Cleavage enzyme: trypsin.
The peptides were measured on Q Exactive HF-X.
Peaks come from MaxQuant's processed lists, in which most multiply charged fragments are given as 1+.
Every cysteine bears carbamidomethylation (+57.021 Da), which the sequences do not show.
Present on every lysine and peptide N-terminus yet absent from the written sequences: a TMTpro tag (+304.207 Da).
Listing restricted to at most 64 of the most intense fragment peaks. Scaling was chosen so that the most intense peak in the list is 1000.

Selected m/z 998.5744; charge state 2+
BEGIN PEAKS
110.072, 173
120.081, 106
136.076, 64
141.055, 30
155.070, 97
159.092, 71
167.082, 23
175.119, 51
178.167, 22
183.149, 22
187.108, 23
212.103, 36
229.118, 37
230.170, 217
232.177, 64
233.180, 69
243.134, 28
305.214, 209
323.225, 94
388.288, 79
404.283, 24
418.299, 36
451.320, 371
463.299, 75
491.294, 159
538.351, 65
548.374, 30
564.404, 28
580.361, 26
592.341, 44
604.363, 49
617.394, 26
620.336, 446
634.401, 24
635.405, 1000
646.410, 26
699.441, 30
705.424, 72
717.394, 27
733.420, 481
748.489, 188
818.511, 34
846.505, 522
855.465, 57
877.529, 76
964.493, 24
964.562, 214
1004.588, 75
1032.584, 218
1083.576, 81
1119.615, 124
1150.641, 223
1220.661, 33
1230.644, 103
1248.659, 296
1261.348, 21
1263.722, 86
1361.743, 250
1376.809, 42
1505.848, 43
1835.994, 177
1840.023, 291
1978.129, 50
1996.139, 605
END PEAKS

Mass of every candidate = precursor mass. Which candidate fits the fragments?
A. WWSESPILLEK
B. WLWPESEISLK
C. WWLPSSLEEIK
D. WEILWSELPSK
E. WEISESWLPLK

Choice D, WEILWSELPSK.

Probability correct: 0.99
Peak annotations: 451.320 is y1, 538.351 is y2, 635.405 is y3, 748.489 is y4, 877.529 is y5, 964.562 is y6, 1150.641 is y7, 1263.722 is y8, 1376.809 is y9, 1505.848 is y10, 491.294 is b1, 620.336 is b2, 733.420 is b3, 846.505 is b4, 1032.584 is b5, 1119.615 is b6, 1248.659 is b7, 1361.743 is b8, 617.394 is y3-H2O, 1230.644 is b7-H2O, 463.299 is a1, 592.341 is a2, 705.424 is a3, 818.511 is a4, 1004.588 is a5, 1220.661 is a7, 1996.139 is p, 243.134 is internal-EI, 159.092 is immonium W, 305.214 is whole tag